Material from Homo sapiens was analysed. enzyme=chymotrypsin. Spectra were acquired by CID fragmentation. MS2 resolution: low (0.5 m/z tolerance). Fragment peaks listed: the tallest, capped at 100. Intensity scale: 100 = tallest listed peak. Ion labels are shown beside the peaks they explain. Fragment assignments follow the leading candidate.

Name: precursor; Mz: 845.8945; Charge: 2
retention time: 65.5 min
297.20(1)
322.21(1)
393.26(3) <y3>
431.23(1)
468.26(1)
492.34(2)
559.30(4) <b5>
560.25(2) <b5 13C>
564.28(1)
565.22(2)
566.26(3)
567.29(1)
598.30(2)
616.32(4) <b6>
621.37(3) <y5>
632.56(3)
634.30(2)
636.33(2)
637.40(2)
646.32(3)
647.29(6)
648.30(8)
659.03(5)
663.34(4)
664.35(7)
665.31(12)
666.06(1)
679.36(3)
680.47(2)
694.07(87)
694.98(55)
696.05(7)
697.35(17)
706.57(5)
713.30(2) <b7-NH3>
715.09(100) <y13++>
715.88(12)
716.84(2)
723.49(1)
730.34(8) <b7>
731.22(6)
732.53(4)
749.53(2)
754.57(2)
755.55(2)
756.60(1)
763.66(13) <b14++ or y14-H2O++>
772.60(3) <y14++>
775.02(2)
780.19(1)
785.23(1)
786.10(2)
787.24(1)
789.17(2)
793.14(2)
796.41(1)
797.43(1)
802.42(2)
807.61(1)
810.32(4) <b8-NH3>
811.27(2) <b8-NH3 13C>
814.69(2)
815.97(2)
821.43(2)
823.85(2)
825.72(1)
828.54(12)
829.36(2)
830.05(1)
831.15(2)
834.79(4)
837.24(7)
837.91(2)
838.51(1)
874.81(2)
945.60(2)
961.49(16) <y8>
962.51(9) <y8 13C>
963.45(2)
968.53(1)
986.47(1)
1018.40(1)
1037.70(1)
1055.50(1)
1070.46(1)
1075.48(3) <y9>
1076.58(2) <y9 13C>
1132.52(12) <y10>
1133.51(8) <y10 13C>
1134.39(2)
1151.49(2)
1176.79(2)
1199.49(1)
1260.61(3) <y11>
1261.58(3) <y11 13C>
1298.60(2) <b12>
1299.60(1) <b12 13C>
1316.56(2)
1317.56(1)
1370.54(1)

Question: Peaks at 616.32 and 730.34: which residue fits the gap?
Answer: Measured gap 114.02 versus residue mass 114.04: a match to asparagine (N).

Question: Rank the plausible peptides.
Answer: FDPAQGNPNEEVARF (high, 99%)

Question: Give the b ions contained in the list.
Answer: b5, b6, b7 and b12.

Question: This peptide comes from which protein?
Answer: Folate receptor alpha (FOLR1, P15328), residues 214 to 228.